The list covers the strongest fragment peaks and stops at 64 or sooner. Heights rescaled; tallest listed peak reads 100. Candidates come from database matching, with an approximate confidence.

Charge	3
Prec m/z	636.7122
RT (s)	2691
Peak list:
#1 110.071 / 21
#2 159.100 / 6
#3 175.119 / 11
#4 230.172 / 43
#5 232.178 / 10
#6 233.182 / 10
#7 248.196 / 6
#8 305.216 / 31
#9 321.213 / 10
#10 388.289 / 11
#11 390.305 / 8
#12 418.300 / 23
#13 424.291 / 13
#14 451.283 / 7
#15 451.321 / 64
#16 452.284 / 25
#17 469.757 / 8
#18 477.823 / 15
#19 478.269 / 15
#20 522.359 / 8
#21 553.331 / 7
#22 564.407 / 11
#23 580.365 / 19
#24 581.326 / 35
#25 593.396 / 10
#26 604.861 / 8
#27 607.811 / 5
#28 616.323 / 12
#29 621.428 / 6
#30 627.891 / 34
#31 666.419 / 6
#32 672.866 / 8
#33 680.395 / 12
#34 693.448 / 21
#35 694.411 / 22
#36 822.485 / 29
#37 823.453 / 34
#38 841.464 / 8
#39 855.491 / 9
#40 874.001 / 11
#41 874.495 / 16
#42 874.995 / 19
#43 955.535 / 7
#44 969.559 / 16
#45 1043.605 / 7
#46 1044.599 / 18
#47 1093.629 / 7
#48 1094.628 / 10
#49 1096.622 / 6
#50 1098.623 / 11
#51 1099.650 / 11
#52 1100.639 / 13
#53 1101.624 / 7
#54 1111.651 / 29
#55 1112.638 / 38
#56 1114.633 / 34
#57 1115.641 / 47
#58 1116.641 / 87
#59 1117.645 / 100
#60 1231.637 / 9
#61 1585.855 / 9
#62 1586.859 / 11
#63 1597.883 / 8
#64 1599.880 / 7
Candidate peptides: {"(tmtpro)-LHREDFEILK(tmtpro)": 0.50, "(tmtpro)-LHREDFEIIK(tmtpro)": 0.50}
The sequence fits with Ile and with Leu.
Precursor neutral mass: 1907.115 Da
Marked peaks for the leading candidate: imm H = 110.071, cleaved tag = 305.216, a1 = 390.305, b1 = 418.300, y1 = 451.321, b5-NH3^2 = 469.757, b5^2 = 478.269, y2 = 564.407, b7-NH3^2 = 607.811, b7^2 = 616.323, b8^2 = 672.866, b3-H2O = 693.448, b4-H2O = 822.485, b5 = 955.535, b7 = 1231.637

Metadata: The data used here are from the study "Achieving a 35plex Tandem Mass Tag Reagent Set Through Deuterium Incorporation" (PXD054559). Source species: Homo sapiens. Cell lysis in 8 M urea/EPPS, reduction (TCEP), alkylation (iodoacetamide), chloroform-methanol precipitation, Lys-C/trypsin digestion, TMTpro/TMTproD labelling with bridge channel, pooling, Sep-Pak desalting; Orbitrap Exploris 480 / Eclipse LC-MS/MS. The sample: material: cells. Protein cleavage by trypsin. Frag. method: HCD.